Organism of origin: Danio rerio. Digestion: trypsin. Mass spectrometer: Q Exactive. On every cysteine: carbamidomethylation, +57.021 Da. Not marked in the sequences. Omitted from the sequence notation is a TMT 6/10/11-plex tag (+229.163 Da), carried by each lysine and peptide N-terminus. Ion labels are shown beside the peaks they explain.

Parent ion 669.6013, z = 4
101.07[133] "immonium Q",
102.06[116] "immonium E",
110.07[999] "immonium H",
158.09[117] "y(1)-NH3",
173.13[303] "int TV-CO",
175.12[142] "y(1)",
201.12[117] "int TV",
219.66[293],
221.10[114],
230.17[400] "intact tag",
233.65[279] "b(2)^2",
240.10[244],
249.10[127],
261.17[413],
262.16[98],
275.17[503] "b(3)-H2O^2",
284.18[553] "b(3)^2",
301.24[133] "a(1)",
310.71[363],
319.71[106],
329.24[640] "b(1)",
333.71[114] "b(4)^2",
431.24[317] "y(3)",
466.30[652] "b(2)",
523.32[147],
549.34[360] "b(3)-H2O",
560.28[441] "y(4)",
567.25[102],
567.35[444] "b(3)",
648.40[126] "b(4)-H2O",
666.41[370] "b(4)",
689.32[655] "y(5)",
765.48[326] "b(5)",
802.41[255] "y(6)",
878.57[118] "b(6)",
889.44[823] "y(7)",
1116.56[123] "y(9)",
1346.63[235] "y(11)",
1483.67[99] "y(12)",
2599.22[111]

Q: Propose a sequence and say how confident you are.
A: VHTVVISVQHDDNISLEEQQR
ID confidence: 0.99

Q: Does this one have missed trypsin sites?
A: No site was missed.

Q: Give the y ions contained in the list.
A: y1, y3, y4, y5, y6, y7, y9, y11 and y12.

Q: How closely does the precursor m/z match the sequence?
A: Theoretical m/z = 669.6042, thus error = -4.4 ppm.